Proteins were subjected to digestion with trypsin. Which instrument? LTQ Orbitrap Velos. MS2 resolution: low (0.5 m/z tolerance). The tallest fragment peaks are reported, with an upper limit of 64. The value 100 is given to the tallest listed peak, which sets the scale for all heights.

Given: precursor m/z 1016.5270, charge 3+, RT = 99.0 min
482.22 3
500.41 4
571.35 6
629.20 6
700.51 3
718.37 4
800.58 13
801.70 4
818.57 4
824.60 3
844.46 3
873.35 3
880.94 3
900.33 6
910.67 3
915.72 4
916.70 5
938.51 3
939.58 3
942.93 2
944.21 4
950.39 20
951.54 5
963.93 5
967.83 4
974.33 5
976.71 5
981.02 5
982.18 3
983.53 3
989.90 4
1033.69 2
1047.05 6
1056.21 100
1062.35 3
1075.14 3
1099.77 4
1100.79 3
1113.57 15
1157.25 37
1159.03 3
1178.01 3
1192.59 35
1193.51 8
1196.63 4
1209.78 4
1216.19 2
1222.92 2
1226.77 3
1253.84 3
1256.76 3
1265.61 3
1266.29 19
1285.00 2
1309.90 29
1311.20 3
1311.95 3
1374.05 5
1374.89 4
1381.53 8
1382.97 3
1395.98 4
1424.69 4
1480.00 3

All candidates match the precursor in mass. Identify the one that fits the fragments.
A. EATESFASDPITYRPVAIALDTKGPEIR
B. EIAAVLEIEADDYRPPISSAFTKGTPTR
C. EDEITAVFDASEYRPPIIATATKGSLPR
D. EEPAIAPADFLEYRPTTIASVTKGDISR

Answer: A (EATESFASDPITYRPVAIALDTKGPEIR). How many b and y ions does each candidate match? 15 for A, 1 for B, 2 for C and 5 for D.

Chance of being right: 0.99
Labelled peaks: [(1192.59, "y22 2+"), (950.39, "y17 2+"), (1113.57, "y20 2+"), (800.58, "y7"), (571.35, "y5"), (801.70, "y7 M+1"), (718.37, "b7-H2O"), (818.57, "y15 2+"), (938.51, "b9"), (1480.00, "y14")]